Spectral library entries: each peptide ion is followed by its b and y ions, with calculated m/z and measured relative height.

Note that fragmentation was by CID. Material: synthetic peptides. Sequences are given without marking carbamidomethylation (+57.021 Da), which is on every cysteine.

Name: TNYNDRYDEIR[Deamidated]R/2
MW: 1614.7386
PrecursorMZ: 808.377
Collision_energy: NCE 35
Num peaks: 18
379.1612 10 b3
445.2881 110 y3
504.7647 320 y7(2+)
574.3307 420 y4
586.2361 10 b9(2+)
608.2311 100 b5
689.3577 30 y5
700.8313 20 y10(2+)
757.8528 30 y11(2+)
764.3322 180 b6
852.4210 40 y6
927.3955 30 b7
1008.5221 70 y7
1042.4225 999 b8
1171.4651 390 b9
1284.5491 110 b10
1400.6553 50 y10
1441.6343 100 b11

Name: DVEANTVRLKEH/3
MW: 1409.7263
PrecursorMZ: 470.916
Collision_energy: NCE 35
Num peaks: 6
215.1026 110 b2
344.1452 20 b3
443.2249 20 b8(2+)
498.7829 60 y8(2+)
534.3015 160 y9(2+)
598.8228 999 y10(2+)

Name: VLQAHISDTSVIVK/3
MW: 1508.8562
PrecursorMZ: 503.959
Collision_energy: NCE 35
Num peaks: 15
213.1598 100 b2
341.2183 20 b3
375.2189 10 b7(2+)
481.2819 10 y9(2+)
483.2562 10 b9(2+)
545.3657 20 y5
549.8113 70 y10(2+)
576.3064 10 b11(2+)
585.3299 70 y11(2+)
632.8484 20 b12(2+)
646.4134 20 y6
649.3591 999 y12(2+)
705.9012 160 y13(2+)
761.4404 20 y7
848.4724 30 y8

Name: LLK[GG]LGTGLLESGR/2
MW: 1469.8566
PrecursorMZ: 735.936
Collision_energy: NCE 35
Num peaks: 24
232.1404 20 y2
319.1725 150 y3
337.6952 10 y6(2+)
366.2060 20 y7(2+)
370.7369 60 b6(2+)
448.2150 150 y4
469.3133 659 b3
561.2991 200 y5
582.3973 460 b4
622.8515 969 y11(2+)
639.4188 70 b5
674.3832 130 y6
679.3936 210 y12(2+)
731.4046 50 y7
797.4880 80 b7
832.4523 150 y8
889.4738 999 y9
910.5720 100 b8
1002.5579 839 y10
1023.6561 130 b9
1152.6987 120 b10
1239.7307 30 b11
1244.6957 60 y11
1296.7522 20 b12

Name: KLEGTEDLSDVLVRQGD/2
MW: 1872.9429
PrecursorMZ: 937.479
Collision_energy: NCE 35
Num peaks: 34
319.1248 20 y3
371.2289 90 b3
428.2504 20 b4
475.2259 529 y4
494.7565 20 y9(2+)
529.2980 30 b5
574.2944 350 y5
608.8120 20 y11(2+)
658.3406 110 b6
687.3784 589 y6
700.3694 10 b13(2+)
773.3676 529 b7
778.4199 210 b14(2+)
786.4468 999 y7
816.8892 30 y15(2+)
842.4492 210 b15(2+)
870.9600 180 b16(2+)
873.4312 130 y16(2+)
886.4517 210 b8
901.4738 300 y8
973.4836 80 b9
988.5058 639 y9
1088.5106 599 b10
1101.5898 949 y10
1187.5790 230 b11
1216.6168 450 y11
1300.6631 170 b12
1345.6594 210 y12
1399.7314 350 b13
1446.7070 110 y13
1503.7285 500 y14
1555.8326 30 b14
1632.7711 220 y15
1745.8552 100 y16